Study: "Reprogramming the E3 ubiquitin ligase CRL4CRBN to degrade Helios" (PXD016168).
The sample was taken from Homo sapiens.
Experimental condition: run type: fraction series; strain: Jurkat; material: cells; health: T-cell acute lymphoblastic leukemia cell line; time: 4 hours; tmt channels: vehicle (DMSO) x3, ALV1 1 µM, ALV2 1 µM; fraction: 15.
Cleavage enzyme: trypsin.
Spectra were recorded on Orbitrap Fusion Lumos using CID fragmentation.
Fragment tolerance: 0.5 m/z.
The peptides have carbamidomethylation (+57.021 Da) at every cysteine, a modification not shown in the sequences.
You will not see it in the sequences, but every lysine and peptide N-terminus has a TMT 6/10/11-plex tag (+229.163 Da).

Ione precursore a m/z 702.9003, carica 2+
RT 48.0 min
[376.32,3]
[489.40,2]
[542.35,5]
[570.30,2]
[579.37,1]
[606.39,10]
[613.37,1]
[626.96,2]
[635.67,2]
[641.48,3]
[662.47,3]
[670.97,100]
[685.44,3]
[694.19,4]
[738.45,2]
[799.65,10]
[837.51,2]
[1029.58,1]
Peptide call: NM(+15.99)DVPNIK
Estimated confidence: 0.60
Measured neutral mass: 1403.786 Da
Peak assignments: 799.65 y5; 606.39 b3; 376.32 y1; 489.40 y2; 1029.58 b7